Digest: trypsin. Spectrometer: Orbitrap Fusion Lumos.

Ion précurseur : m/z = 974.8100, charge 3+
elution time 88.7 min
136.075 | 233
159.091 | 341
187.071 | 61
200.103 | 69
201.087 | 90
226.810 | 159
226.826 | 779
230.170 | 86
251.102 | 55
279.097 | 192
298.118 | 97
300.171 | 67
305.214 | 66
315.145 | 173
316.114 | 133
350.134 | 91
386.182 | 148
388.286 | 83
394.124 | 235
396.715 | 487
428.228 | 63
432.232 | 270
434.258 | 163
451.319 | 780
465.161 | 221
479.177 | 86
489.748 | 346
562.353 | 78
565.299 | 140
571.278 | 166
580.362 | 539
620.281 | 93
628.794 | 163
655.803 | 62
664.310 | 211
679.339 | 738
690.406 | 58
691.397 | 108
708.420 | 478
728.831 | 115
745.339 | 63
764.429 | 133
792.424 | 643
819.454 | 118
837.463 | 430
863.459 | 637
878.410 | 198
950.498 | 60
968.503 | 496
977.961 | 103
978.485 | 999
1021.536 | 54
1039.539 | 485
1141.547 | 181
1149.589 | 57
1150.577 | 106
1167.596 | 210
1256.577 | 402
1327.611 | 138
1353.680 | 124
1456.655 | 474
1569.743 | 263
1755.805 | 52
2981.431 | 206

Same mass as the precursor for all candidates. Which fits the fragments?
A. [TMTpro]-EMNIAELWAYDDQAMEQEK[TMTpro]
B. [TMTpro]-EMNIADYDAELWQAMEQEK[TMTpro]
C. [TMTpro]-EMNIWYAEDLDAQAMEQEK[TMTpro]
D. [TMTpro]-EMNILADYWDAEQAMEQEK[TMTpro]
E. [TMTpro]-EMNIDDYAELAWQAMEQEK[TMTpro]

Choose B, [TMTpro]-EMNIADYDAELWQAMEQEK[TMTpro]. The number of matched b and y ions is 13 for A, 20 for B, 17 for C, 12 for D and 15 for E.

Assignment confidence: high, 99%
Labelled peaks: 451.319 -> y1 | 580.362 -> y2 | 708.420 -> y3 | 837.463 -> y4 | 968.503 -> y5 | 1039.539 -> y6 | 1167.596 -> y7 | 1353.680 -> y8 | 434.258 -> b1 | 565.299 -> b2 | 679.339 -> b3 | 792.424 -> b4 | 863.459 -> b5 | 978.485 -> b6 | 1141.547 -> b7 | 1256.577 -> b8 | 1327.611 -> b9 | 1456.655 -> b10 | 1569.743 -> b11 | 1755.805 -> b12 | 562.353 -> y2-H2O | 690.406 -> y3-H2O | 691.397 -> y3-NH3 | 819.454 -> y4-H2O | 950.498 -> y5-H2O | 1021.536 -> y6-H2O | 1149.589 -> y7-H2O | 1150.577 -> y7-NH3 | 764.429 -> a4 | 187.071 -> int AD | 200.103 -> int QA | 201.087 -> int AE | 251.102 -> int DY-CO | 279.097 -> int DY | 300.171 -> int LW | 315.145 -> int WQ | 316.114 -> int DAE | 350.134 -> int ADY | 386.182 -> int WQA | 394.124 -> int DYD | 428.228 -> int LWQ | 465.161 -> int ADYD | 479.177 -> int YDAE | 136.075 -> Imm-Y | 159.091 -> Imm-W | 305.214 -> tag ion